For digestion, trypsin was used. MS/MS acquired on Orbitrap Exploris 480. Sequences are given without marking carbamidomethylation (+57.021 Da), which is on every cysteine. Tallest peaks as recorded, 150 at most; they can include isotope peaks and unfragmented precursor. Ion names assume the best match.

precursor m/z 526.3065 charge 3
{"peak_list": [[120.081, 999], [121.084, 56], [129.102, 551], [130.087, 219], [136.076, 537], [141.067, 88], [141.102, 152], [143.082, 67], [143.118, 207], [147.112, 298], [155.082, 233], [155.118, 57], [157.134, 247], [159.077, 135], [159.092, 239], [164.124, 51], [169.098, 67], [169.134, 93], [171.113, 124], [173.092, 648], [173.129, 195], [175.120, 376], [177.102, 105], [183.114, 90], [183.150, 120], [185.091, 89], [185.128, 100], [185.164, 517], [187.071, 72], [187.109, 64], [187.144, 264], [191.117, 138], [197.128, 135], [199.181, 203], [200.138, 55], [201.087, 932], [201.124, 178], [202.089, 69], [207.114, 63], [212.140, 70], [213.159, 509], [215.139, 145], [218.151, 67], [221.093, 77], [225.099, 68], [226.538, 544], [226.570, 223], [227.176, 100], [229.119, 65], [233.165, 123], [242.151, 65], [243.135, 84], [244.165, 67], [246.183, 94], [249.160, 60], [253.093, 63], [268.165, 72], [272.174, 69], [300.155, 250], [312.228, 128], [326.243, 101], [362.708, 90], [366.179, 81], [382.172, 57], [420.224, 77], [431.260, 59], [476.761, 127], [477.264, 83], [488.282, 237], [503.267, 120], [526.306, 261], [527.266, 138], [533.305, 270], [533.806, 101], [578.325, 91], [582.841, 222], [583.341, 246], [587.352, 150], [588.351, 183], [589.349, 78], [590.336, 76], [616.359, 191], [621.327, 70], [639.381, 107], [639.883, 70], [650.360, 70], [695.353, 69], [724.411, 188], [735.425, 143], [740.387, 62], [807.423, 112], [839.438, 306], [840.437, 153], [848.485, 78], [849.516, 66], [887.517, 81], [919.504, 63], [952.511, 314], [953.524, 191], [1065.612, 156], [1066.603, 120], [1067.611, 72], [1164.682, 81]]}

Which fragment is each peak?
b2 at 201.087, a2 at 173.092, y1-H2O at 129.102, y9 at 952.511, y8 at 839.438, y1 at 147.112, y10++ at 533.305, parent+++ at 526.306, b3 at 300.155, y11++ 13C at 583.341, y5 at 488.282, y11++ at 582.841, y1-NH3 at 130.087, y7 at 724.411, y10 at 1065.612, y8 13C at 840.437, y6 at 587.352, internal VLV at 312.228, y9++ at 476.761, y12++ at 639.381, y10++ 13C at 533.806, internal LVL at 326.243, y2 at 246.183, y7++ at 362.708, y9++ 13C at 477.264, internal IDH at 366.179, y11 at 1164.682, y8++ at 420.224, y12++ 13C at 639.883, b2 13C at 202.089, y4 at 431.260

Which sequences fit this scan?
AEVLVLIDHVGGQVK - almost certain

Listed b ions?
b2 and b3.

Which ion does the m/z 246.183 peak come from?
m/z 246.183 represents y2, namely the last 2 residues (VK), charge 1+.

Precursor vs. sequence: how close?
Theoretical m/z 526.3068; mass error -0.5 ppm.